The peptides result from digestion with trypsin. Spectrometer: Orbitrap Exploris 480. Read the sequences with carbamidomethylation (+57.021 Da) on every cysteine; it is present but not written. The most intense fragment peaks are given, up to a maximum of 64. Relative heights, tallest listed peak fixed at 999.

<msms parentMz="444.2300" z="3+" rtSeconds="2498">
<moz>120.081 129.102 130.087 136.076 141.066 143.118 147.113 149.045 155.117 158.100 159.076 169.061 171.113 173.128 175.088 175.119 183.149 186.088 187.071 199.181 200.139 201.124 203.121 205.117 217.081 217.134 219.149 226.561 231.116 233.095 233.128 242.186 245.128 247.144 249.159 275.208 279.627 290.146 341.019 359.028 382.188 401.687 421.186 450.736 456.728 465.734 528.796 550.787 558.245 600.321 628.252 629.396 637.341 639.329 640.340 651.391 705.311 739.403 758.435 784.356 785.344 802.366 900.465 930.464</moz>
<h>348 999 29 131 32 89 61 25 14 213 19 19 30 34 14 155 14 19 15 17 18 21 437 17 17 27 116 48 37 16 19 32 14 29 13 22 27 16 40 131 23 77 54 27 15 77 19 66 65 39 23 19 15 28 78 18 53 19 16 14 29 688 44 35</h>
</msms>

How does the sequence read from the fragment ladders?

The 3+ precursor ion, m/z 444.2300, has neutral mass 1329.668 Da.

Series: y; read from: C-terminus; start: water plus a proton (19.018):
y1 175.119: +156.101 = R
y2 290.146: +115.027 = D
y3 421.186: +131.040 = M
y4 558.245: +137.059 = H
y5 705.311: +147.066 = F
y6 802.366: +97.055 = P
y7 930.464: +128.098 = K
From the last y ion to the whole peptide (MH+): 400.21 = an unread stretch

What the steps support is [400.21]KPFHMDR; they leave the rest open.

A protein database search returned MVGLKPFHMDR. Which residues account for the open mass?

The gap of 400.21 is MVGL, calculated 400.214.
Its calculated mass is 1329.669 Da, and the precursor gives 1329.668.

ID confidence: 99%
Peak annotations: 175.119 [y1]; 290.146 [y2]; 421.186 [y3]; 558.245 [y4]; 279.627 [y4++]; 705.311 [y5]; 802.366 [y6]; 401.687 [y6++]; 930.464 [y7]; 465.734 [y7++]; 550.787 [y9++]; 600.321 [y10++]; 231.116 [b2]; 784.356 [y6-H2O]; 785.344 [y6-NH3]; 456.728 [y7-H2O++]; 203.121 [a2]; 143.118 [int. GL-CO]; 171.113 [int. GL]; 217.134 [int. PF-CO]; 242.186 [int. LK]; 245.128 [int. PF]; 382.188 [int. PFH]; 628.252 [int. PFHMD]; 120.081 [immonium F]